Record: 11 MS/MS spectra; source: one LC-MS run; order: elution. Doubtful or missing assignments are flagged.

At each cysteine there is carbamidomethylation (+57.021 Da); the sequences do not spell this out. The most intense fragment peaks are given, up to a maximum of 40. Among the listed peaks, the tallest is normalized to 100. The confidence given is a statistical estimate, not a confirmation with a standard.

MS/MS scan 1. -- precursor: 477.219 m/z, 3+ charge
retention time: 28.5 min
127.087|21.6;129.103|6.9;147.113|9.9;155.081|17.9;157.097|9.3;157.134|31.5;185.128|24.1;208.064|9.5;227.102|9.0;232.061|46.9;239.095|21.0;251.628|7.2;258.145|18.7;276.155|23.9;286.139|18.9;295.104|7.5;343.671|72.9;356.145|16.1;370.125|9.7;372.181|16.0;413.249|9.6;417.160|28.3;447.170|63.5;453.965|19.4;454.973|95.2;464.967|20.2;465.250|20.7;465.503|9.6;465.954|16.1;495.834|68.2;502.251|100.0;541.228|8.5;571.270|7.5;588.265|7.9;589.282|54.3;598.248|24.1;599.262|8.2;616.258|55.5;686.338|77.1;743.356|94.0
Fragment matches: 147.113 [y1 +K], 276.155 [y2 +E], 502.251 [y4 +PE], 251.628 [y4(2+)], 589.282 [y5 +S], 686.338 [y6 +P], 343.671 [y6(2+)], 743.356 [y7 +G], 372.181 [y7(2+)], 185.128 [b2 +LA], 616.258 [b7], 129.103 [y1-18], 258.145 [y2-18], 571.270 [y5-18], 286.139 [y5-18(2+)], 541.228 [b6-18], 598.248 [b7-18], 157.134 [a2], 588.265 [a7], 127.087 [int(GP-28)], 155.081 [int(GP)], 227.102 [int(PE)], 356.145 [int(PEE)]
Rank 1: LADSGDGAGPSPEEK
Match probability: 99%
Intensity explained: 61%

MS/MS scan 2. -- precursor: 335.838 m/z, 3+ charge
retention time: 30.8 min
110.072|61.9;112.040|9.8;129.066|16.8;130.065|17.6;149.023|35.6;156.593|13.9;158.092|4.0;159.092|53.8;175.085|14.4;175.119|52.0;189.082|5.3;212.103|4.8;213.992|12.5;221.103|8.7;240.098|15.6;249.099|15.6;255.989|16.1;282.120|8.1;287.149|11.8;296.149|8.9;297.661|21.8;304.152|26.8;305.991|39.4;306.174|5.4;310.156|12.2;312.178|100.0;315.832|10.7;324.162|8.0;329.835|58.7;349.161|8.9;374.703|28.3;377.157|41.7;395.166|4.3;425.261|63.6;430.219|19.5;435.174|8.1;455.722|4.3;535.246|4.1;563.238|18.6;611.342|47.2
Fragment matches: 175.119 [y1 +R], 312.178 [y2 +H], 156.593 [y2(2+)], 425.261 [y3 +L], 611.342 [y4 +W], 306.174 [y4(2+)], 374.703 [y5(2+) +H], 395.166 [b3 +[+42.0106]-SQH], 158.092 [y1-17], 297.661 [y4-17(2+)], 430.219 [y6-17(2+)], 240.098 [b2-18], 377.157 [b3-18], 189.082 [b3-18(2+)], 563.238 [b4-18], 282.120 [b4-18(2+)], 329.835 [prec-18(3+)], 110.072 [immonium H], 159.092 [immonium W]
Rank 1: [+42.0106]-SQHWLHR
Match probability: 99%
Intensity explained: 68%

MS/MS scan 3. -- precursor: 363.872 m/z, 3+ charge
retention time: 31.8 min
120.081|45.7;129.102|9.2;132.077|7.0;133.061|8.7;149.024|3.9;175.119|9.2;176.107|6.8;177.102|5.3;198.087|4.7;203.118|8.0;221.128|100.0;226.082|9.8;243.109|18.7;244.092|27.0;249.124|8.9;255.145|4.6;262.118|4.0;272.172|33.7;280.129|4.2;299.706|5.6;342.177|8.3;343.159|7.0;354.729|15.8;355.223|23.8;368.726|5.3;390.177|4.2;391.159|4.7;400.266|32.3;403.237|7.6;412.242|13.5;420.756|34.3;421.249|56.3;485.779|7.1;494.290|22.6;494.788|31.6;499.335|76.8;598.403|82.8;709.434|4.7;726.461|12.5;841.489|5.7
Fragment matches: 175.119 [y1 +R], 272.172 [y2 +P], 400.266 [y3 +K], 499.335 [y4 +V], 598.403 [y5 +V], 299.706 [y5(2+)], 726.461 [y6 +Q], 841.489 [y7 +N[+0.9840]], 421.249 [y7(2+)], 494.788 [y8(2+) +F], 249.124 [b2 +TF], 255.145 [y2-17], 709.434 [y6-17], 355.223 [y6-17(2+)], 221.128 [a2], 244.092 [int(N[+0.9840]Q)], 343.159 [int(N[+0.9840]QV)], 391.159 [int(FN[+0.9840]Q)], 120.081 [immonium F]
Rank 1: TFN[+0.9840]QVVKPR
Match probability: 95%
Intensity explained: 73%

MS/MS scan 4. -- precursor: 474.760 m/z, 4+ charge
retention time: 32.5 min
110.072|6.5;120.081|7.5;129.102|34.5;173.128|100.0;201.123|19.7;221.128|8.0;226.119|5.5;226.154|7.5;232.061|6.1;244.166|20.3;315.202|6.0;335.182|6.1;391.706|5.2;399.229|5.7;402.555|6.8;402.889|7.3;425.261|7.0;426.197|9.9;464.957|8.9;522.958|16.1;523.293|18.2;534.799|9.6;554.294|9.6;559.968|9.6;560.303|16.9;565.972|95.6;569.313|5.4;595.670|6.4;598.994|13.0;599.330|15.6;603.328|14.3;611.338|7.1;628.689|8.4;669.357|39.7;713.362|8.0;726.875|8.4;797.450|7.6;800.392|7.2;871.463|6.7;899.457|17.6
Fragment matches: 244.166 [y2 +PK], 315.202 [y3 +A], 669.357 [y6 +PQE], 335.182 [y6(2+)], 797.450 [y7 +K], 399.229 [y7(2+)], 522.958 [y14(3+)], 565.972 [y15(3+) +E], 598.994 [y16(3+) +V], 201.123 [b2 +TV], 129.102 [y1-18], 226.154 [y2-18], 554.294 [y5-18], 173.128 [a2], 226.119 [int(PQ)], 426.197 [int(PQEA)], 523.293 [y14(3+) M+1], 599.330 [y16(3+) M+1]
Rank 1: TVEGRELQSVKPQEAPK
Match probability: 90%
Intensity explained: 70%

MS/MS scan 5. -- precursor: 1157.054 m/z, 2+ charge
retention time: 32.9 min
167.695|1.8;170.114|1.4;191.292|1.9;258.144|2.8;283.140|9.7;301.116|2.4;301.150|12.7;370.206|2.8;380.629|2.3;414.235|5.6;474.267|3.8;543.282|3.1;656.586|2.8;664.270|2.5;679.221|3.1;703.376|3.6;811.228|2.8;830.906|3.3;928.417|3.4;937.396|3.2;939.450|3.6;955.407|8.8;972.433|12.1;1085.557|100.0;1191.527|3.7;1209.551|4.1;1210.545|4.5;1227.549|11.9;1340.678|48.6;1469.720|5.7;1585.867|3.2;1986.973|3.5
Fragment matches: 474.267 [y4], 703.376 [y6 +TQ], 1085.557 [y10], 1340.678 [y13 +PSA], 1469.720 [y14 +E], 301.150 [b3 +ATQ], 414.235 [b4 +L], 972.433 [b9], 1227.549 [b12 +PSA], 258.144 [y2-17], 283.140 [b3-18], 955.407 [b9-17], 1209.551 [b12-18], 301.116 [int(QGD)], 370.206 [int(QLQ)], 1210.545 [b12-18 M+1]
Rank 1: ATQLQGDEEPSAPPTSTQAQQK selected as M+1
Match probability: 90%
Intensity explained: 84%

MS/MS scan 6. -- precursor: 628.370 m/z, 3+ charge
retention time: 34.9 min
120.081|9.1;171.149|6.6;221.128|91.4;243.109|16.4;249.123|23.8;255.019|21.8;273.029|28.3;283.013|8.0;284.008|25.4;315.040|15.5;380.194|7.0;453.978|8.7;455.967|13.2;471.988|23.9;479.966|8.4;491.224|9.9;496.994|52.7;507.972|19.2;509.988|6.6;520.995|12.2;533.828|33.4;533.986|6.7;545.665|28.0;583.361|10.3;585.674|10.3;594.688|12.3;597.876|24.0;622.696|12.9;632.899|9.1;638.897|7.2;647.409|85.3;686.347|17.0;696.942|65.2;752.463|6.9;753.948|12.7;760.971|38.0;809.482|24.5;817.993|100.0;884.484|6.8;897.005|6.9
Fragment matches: 533.828 [y9(2+)], 597.876 [y10(2+) +K], 647.409 [y11(2+) +V], 696.942 [y12(2+) +V], 760.971 [y13(2+) +Q], 817.993 [y14(2+) +N], 545.665 [y14(3+)], 594.688 [y15(3+) +F], 249.123 [b2 +TF], 491.224 [b4 +NQ], 583.361 [y5-17], 638.897 [y11-17(2+)], 752.463 [y13-17(2+)], 809.482 [y14-17(2+)], 221.128 [a2], 622.696 [prec-17(3+)], 243.109 [int(NQ)], 120.081 [immonium F]
Rank 1: TFNQVVKPRVNSLRPK
Match probability: 90%
Intensity explained: 65%

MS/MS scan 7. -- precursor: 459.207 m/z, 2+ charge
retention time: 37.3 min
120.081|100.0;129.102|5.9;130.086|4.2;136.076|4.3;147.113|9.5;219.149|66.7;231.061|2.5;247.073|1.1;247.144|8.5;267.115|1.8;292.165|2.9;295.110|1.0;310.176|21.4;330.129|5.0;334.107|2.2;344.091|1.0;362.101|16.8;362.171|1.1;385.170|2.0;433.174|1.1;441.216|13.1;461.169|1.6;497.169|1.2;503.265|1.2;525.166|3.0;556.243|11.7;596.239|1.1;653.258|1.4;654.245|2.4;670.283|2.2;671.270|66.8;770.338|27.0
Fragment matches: 147.113 [y1 +K], 310.176 [y2 +Y], 441.216 [y3 +M], 556.243 [y4 +N[+0.9840]], 671.270 [y5 +D], 770.338 [y6 +V], 247.144 [b2 +FV], 362.171 [b3 +D], 129.102 [y1-18], 130.086 [y1-17], 292.165 [y2-18], 653.258 [y5-18], 654.245 [y5-17], 219.149 [a2], 231.061 [int(DN[+0.9840])], 247.073 [int(N[+0.9840]M)], 267.115 [int(MY-28)], 295.110 [int(MY)], 330.129 [int(VDN[+0.9840])], 362.101 [int(DN[+0.9840]M)], 461.169 [int(VDN[+0.9840]M)], 525.166 [int(DN[+0.9840]MY)], 120.081 [immonium F], 136.076 [immonium Y]
Rank 1: FVDN[+0.9840]MYK
Match probability: 99%
Intensity explained: 97%

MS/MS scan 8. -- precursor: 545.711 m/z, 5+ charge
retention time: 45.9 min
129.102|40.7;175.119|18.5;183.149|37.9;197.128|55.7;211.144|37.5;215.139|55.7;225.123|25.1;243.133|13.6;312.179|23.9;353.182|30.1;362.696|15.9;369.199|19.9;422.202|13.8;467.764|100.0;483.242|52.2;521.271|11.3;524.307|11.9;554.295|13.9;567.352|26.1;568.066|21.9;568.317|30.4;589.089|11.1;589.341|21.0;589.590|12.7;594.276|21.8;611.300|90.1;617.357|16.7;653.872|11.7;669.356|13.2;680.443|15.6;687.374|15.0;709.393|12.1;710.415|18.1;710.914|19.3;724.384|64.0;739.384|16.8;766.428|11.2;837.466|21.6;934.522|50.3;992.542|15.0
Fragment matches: 175.119 [y1 +R], 312.179 [y2 +H], 369.199 [y3 +G], 483.242 [y4 +N], 611.300 [y5 +Q], 724.384 [y6 +I], 362.696 [y6(2+)], 837.466 [y7 +L], 934.522 [y8 +P], 467.764 [y8(2+)], 524.307 [y9(2+) +I], 243.133 [b2 +EL], 594.276 [y5-17], 225.123 [b2-18], 353.182 [b3-18], 215.139 [a2], 183.149 [int(IP-28)], 211.144 [int(IP)], 567.352 [int(PKELV)]
Rank 1: ELQSVKPQEAPKELVIPLIQNGHR selected as M+1
Match probability: 90%
Intensity explained: 64%

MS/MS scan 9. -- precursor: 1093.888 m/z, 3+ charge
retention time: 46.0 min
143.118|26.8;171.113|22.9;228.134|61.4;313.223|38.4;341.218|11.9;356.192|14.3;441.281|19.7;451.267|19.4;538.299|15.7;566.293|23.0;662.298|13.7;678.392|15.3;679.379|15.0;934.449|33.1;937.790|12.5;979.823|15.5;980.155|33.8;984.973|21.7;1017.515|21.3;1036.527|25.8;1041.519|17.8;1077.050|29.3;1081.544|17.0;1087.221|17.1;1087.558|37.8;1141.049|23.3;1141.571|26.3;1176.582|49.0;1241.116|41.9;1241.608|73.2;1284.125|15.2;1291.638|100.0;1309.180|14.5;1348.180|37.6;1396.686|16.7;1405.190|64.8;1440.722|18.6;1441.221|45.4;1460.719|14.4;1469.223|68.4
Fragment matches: 662.298 [y5], 171.113 [b2 +GL], 228.134 [b3 +G], 341.218 [b4 +L], 1077.050 [b22(2+)], 451.267 [b6-18], 566.293 [b7-17], 678.392 [b8-18], 679.379 [b8-17], 143.118 [a2], 313.223 [a4], 356.192 [int(LGAN)]
Rank 1: GLGLGANLTEAQALTPTGPSRM[+15.9949]PRPDEEQEK
Match probability: 60%

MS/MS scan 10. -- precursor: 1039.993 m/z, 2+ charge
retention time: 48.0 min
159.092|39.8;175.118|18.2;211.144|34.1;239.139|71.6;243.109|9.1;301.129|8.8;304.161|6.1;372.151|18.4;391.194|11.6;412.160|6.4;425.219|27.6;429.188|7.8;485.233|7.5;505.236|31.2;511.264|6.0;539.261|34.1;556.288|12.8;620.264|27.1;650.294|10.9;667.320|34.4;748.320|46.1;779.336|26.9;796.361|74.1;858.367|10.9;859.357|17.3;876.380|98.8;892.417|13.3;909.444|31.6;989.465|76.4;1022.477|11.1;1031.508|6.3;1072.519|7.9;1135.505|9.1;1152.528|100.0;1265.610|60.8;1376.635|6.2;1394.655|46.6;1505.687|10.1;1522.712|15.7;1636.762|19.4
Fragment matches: 175.118 [y1 +R], 304.161 [y2 +E], 391.194 [y3 +S], 505.236 [y4 +N], 620.264 [y5 +D], 748.320 [y6 +Q], 876.380 [y7 +Q], 989.465 [y8 +I], 1152.528 [y9 +Y], 1265.610 [y10 +L], 1394.655 [y11 +E], 1522.712 [y12 +Q], 1636.762 [y13 +N], 858.367 [y7-18], 859.357 [y7-17], 1135.505 [y9-17], 1376.635 [y11-18], 1505.687 [y12-17], 239.139 [b2-18], 425.219 [b3-18], 539.261 [b4-18], 667.320 [b5-18], 796.361 [b6-18], 909.444 [b7-18], 1072.519 [b8-18], 243.109 [int(NQ)], 301.129 [int(WN)], 372.151 [int(NQE)], 429.188 [int(WNQ)], 485.233 [int(NQEL)], 159.092 [immonium W]
Rank 1: [+42.0106]-TLWNQELYIQQDNSER
Match probability: 99%
Intensity explained: 88%

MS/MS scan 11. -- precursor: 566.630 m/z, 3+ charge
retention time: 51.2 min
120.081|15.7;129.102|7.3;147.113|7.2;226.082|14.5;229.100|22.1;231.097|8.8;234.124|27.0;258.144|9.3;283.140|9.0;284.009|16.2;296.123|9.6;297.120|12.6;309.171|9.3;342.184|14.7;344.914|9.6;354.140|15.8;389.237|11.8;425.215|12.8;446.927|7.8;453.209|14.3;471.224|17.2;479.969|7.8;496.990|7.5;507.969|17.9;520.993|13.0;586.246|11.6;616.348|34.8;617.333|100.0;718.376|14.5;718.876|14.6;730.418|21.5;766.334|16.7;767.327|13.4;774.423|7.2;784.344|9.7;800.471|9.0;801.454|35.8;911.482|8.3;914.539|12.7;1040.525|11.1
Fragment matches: 147.113 [y1 +K], 389.237 [y3 +IQ[+0.9840]], 617.333 [y5 +PM], 309.171 [y5(2+)], 730.418 [y6 +I], 801.454 [y7 +A], 914.539 [y8 +L], 471.224 [b5], 586.246 [b6 +D], 784.344 [b8 +PT], 129.102 [y1-18], 258.144 [y2-18], 226.082 [b2-18], 297.120 [b3-18], 354.140 [b4-18], 453.209 [b5-18], 766.334 [b8-18], 767.327 [b8-17], 229.100 [int(PM)], 342.184 [int(IPM)]
Rank 1: ENAGVDPTLAIPMIQ[+0.9840]K
Match probability: 99%
Intensity explained: 59%

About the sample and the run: The analysed material came from Homo sapiens. Cleavage enzyme: trypsin. Fragmentation type: HCD.